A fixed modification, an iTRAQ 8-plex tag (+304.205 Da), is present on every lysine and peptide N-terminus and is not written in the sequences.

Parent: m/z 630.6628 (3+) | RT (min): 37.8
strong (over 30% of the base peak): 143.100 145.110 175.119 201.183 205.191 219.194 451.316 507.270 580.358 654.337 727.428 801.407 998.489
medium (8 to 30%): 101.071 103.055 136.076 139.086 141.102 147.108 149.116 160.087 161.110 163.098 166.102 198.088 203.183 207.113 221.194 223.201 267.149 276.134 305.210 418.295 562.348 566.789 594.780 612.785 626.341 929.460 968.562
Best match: SDFFQSFFEK, 90%
Modified residues: only the fixed ones
Elemental formula: C76[13C]14H128N18[15N]2O24
Theoretical neutral mass: 1888.9821 Da
Precursor mass error: -8.2 ppm
Intensity explained: 42%
Measured neutral mass: 1888.967 Da
Annotation: {"immonium Q": 101.071, "whole tag": 305.210, "y1": 451.316, "b2": 507.270, "y2-H2O": 562.348, "y2": 580.358, "a3": 626.341, "b3": 654.337, "y3": 727.428, "b4": 801.407, "b5": 929.460, "b6-H2O": 998.489}

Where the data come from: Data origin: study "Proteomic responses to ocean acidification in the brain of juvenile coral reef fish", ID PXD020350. Species of origin: Acanthochromis polyacanthus. Protease for the digest: trypsin. The instrument was Q Exactive HF.